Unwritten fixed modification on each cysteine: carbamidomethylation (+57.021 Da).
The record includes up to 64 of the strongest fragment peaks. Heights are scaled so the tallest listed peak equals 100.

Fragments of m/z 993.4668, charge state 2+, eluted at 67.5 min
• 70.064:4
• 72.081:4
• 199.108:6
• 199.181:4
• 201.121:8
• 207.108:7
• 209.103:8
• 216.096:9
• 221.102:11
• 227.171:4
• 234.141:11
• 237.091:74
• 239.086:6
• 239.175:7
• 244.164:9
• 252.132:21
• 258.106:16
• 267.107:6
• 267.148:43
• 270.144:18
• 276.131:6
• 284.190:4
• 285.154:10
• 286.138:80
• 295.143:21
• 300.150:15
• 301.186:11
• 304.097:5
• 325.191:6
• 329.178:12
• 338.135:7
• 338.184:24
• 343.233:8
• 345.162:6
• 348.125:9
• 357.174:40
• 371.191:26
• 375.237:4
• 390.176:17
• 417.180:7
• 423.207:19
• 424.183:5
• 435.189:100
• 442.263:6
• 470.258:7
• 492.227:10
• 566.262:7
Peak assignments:
y2 +AM[+15.9949]	237.09
y3 +T	338.14
y4 +P	435.19
b3 +VAD	286.14
b4 +A	357.17
b5 +L	470.26
y4-64	371.19
y4-18	417.18
a4	329.18
a5	442.26
int(PT)	199.11
int(AH)	209.10
int(PTA-18)	252.13
int(ADA)	258.11
int(PTA)	270.14
P immonium	70.06
V immonium	72.08
Best candidate: VADALTQAVAHMDDLPTAM[+15.9949] (about even, 40%) / VADALTQAVAHMDDLP[+15.9949]TAM (less likely, 10%) / something unlisted (about even, 50%)
The fragments leave the site open.
Observed mass: 1984.919 Da

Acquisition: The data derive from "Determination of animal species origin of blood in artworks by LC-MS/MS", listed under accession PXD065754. Sample conditions: extract: tryptic peptide digest. The proteins underwent trypsin digestion. Tandem mass spectra were obtained on timsTOF HT.